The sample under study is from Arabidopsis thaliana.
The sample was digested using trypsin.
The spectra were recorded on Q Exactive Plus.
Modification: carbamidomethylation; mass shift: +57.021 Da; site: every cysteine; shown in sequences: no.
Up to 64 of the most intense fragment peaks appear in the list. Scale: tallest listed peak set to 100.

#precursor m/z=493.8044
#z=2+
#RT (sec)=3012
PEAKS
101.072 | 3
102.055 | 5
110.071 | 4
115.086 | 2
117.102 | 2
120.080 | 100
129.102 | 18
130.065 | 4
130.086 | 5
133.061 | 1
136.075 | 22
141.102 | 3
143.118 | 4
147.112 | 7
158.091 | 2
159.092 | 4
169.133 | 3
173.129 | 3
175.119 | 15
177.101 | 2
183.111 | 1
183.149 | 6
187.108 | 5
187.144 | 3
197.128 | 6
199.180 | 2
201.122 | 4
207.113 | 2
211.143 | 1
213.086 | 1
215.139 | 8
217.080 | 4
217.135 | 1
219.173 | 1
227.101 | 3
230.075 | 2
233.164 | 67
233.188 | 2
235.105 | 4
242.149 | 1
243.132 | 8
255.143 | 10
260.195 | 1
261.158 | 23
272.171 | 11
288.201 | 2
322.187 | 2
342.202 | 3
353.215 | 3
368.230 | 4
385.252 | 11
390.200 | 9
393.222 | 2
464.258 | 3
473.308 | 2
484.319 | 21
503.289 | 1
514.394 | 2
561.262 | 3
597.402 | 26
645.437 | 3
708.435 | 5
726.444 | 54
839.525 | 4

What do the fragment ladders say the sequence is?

The precursor at m/z 493.8044, charge 2+, has a neutral mass of 985.594 Da.

y ions in order from the C-terminus, measured from water plus a proton (19.018):
y1 175.119: +156.101 = R
y2 272.171: +97.052 = P
y3 385.252: +113.081 = L/I
y4 484.319: +99.067 = V
y5 597.402: +113.083 = L/I
y6 726.444: +129.042 = E
y7 839.525: +113.081 = L/I
The last y ion falls 147.08 short of MH+, which corresponds to F

From the N-terminus, the b series, with one proton (1.007) as its origin:
b2 261.158: +260.151 = maybe F + L/I; order not shown
b3 390.200: +129.042 = E
b4 503.289: +113.089 = L/I

The matched peptide is FLELVLPR, calculated mass 985.596 Da. The masses do not tell L from I, so that choice is not read from the ladders.

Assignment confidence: 99%
Identified fragments: imm. E = 102.055, imm. F = 120.080, y1-NH3 = 158.091, y1 = 175.119, LP-CO internal = 183.149, LP internal = 211.143, LE-CO internal = 215.139, a2 = 233.164, LE internal = 243.132, y2-NH3 = 255.143, b2 = 261.158, y2 = 272.171, ELV internal = 342.202, y3-NH3 = 368.230, y3 = 385.252, b3 = 390.200, y4 = 484.319, b4 = 503.289, y5 = 597.402, y6-H2O = 708.435, y6 = 726.444, y7 = 839.525